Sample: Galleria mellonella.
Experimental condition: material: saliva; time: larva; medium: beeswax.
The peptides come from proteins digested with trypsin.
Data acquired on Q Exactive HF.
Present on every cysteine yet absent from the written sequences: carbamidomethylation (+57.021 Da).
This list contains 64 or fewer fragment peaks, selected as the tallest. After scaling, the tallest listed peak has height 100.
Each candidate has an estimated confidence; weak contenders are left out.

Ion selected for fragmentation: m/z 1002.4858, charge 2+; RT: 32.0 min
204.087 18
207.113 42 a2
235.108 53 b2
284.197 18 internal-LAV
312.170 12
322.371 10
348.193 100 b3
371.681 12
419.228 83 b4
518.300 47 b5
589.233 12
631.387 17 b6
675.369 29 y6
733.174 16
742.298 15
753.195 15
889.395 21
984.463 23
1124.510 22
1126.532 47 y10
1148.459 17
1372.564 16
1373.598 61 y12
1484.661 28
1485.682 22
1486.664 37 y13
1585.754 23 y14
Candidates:
* AYLAVISCPCGHTANEIK	90%
Modified residues: only the fixed ones
Chemical formula: C86H138N24O27S2
Explained intensity: 68%
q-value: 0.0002
Observed mass: 2002.957 Da
Residues the ladder does not order: A1-Y2, S7-C8, P9-H12, T13-K18